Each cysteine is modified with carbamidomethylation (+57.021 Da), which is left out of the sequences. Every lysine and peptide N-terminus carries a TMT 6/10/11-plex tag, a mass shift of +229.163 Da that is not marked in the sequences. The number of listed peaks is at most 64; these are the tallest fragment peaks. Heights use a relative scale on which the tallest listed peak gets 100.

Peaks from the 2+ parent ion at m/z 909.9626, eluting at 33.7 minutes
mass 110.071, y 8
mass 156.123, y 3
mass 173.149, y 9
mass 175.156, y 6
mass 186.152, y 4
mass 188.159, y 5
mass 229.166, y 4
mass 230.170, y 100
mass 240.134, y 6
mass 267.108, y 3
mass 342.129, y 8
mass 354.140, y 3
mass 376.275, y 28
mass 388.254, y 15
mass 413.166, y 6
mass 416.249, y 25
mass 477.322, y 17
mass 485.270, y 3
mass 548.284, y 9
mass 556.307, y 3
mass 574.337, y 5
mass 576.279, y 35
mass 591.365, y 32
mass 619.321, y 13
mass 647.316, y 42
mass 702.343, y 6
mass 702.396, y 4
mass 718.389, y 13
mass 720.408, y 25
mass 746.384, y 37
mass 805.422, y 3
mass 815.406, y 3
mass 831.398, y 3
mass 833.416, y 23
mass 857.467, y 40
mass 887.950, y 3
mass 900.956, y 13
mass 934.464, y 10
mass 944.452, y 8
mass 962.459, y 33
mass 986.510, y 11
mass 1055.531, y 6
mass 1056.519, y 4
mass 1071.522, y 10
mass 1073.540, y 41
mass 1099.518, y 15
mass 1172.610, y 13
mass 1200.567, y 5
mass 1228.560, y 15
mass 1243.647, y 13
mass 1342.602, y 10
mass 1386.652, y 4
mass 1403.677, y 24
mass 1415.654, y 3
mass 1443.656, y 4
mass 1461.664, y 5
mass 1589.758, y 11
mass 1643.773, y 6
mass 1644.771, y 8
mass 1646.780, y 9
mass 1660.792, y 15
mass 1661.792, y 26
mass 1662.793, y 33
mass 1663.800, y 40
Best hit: WCAVSEHENTK 0.99
PTMs: only the fixed ones; Formula: C73[13C]8H125N19[15N]2O24S; Monoisotopic mass: 1817.9136 Da; Intensity explained: 77%; Backbone bonds with an ion: 10 of 10; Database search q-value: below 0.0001; Precursor neutral mass: 1817.911 Da; Stretches of unproven order: none
Ion assignments: imm(H) at 110.071, cleaved tag at 230.170, int. EH at 267.108, int. SEH at 354.140, y1 at 376.275, a1 at 388.254, b1 at 416.249, y2 at 477.322, a2 at 548.284, y3-NH3 at 574.337, b2 at 576.279, y3 at 591.365, a3 at 619.321, b3 at 647.316, y10 2+ at 702.343, y4-H2O at 702.396, a4 at 718.389, y4 at 720.408, b4 at 746.384, a5 at 805.422, b5-H2O at 815.406, b5 at 833.416, y5 at 857.467, prec-H2O 2+ at 900.956, a6 at 934.464, b6-H2O at 944.452, b6 at 962.459, y6 at 986.510, y7-H2O at 1055.531, y7-NH3 at 1056.519, a7 at 1071.522, y7 at 1073.540, b7 at 1099.518, y8 at 1172.610, a8 at 1200.567, b8 at 1228.560, y9 at 1243.647, b9 at 1342.602, y10-NH3 at 1386.652, y10 at 1403.677, a10 at 1415.654, b10 at 1443.656

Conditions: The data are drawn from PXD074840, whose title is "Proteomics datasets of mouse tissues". The sample analysed here came from Mus musculus. The sample: strain: C57BL/6N; sex: male and female mixed in TMT set. Cleaved with trypsin. The peptide ions were fragmented by HCD; the mass spectrometer was Orbitrap Exploris 240.